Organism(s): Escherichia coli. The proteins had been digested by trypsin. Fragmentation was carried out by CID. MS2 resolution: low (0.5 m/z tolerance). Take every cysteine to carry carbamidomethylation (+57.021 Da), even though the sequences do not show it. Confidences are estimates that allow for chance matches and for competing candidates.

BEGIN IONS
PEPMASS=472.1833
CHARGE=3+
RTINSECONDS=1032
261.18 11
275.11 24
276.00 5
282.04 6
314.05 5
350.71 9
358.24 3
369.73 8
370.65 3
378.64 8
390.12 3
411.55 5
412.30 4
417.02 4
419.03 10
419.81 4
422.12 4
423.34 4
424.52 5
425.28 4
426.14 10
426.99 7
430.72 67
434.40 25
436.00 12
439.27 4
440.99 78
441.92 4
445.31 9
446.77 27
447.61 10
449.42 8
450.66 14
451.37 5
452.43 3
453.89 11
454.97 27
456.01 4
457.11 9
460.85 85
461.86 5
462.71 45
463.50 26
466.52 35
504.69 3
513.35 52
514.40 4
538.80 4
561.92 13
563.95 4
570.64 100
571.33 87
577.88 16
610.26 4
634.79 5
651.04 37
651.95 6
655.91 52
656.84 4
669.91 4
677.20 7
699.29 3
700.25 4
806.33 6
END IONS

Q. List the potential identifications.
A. NCDTSHYM(+15.99)ENK (confidence 99%)

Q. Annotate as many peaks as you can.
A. 261.18 y2, 275.11 b2, 350.71 y5 2+, 419.03 y6 2+, 430.72 b7-H2O 2+, 434.40 y10 3+, 453.89 y7-H2O 2+, 462.71 y7 2+, 466.52 parent-H2O 3+, 513.35 y8 2+ or b8 2+, 561.92 y9-H2O 2+, 570.64 y9 2+, 577.88 b9 2+, 651.04 y10 2+, 700.25 y5

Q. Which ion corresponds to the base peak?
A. m/z 570.64, ion y9 2+, the last 9 residues (DTSHYMENK), charge 2+.